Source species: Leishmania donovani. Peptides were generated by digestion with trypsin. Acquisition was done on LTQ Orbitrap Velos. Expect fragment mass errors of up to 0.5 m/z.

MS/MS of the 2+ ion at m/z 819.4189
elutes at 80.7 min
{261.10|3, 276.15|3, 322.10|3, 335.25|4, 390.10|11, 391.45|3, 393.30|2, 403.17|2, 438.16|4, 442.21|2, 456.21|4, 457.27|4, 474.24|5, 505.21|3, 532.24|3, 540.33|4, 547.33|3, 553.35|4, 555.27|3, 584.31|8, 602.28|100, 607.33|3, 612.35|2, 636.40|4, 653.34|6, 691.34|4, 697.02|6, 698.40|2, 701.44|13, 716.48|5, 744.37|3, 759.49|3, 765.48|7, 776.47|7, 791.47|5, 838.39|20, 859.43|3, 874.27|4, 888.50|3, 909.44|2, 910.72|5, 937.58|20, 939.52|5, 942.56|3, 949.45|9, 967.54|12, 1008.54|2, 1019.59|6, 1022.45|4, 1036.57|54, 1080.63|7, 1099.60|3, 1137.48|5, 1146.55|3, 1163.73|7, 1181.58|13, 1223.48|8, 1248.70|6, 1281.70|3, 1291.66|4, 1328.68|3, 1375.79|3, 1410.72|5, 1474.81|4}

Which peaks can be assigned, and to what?
276.15 y2, 390.10 y3, 505.21 y4, 602.28 y5, 701.44 y6, 838.39 y7, 967.54 y8, 1080.63 y9, 1181.58 y10, 1410.72 y12, 457.27 b4, 937.58 b8, 1036.57 b9, 1248.70 b11, 584.31 y5-H2O, 949.45 y8-H2O, 1291.66 y11-H2O, 540.33 b5-H2O, 653.34 b6-H2O, 1019.59 b9-NH3, 1474.81 b13-NH3, 1008.54 a9

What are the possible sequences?
NITQTIEHVPDNEK (99%)

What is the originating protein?
Probable eukaryotic initiation factor 4A (LDHU3_35.4120, A0A6J8FRP7), residues 690 to 703 (other genes whose proteins hold it: 3).

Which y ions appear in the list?
y2, y3, y4, y5, y6, y7, y8, y9, y10 and y12.

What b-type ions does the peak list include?
b4, b8, b9 and b11.